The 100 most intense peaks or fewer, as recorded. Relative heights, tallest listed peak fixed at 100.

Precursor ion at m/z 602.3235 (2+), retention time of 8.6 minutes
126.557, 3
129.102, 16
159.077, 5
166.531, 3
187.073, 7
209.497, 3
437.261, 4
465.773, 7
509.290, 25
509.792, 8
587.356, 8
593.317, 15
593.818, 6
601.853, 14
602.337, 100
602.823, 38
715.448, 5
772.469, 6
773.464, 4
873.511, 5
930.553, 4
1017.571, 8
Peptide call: GESGTGKEVLAR, 0.85; or something unlisted, 0.15
Explained intensity: 37%; Bond coverage: 6 of 11
Fragment annotation:
587.356 → y5
715.448 → y6
772.469 → y7
873.511 → y8
437.261 → y8++
465.773 → y9++
1017.571 → y10
509.290 → y10++
187.073 → b2
159.077 → a2
593.317 → p-H2O++
509.792 → y10++ 13C
593.818 → p-H2O++ 13C

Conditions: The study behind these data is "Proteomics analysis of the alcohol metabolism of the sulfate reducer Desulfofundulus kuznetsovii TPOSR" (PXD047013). The sample under study is from Desulfofundulus sp. TPOSR. The sample: strain: TPOSR (DSM 110707); genome: GCF_011393055.1; material: cells; time: mid-exponential phase. The protease here was trypsin. Fragmentation by HCD; spectra measured on Orbitrap Exploris 480.